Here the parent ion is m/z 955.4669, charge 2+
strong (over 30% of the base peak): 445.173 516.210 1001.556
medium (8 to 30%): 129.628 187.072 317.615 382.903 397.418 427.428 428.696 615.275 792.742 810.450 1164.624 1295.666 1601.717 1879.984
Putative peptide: [-17.0265]-QFEGAVMYPDEVTSLLK
Match confidence: 0.90
Mods: cyclisation to pyroglutamate on the N-terminus
Formula: C87H132N18O28S
Precursor error: +0.7 ppm
Matched intensity: 71%
Bond coverage: 5 of 16
Protein: Complex I-49kD (LOC113502730, A0A7E5WJ80)
Order not shown by the fragments: Q1-G4, P9-K17
Assigned peaks: y9 1001.556; y10 1164.624; y11 1295.666; b4 445.173; b5 516.210; b6 615.275; internal-EG 187.072

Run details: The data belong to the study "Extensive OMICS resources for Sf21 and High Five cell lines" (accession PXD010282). Species listed for the study: Spodoptera frugiperda and Trichoplusia ni. Experimental condition: strain: High Five; material: cells; extract: tryptic peptides, high pH reversed-phase prefractionated; method: MaxQuant Andromeda peak list, HCD FTMS. Proteins were subjected to digestion with trypsin. Multiply charged fragments may be listed at their singly charged m/z, since the data were charge-deconvoluted.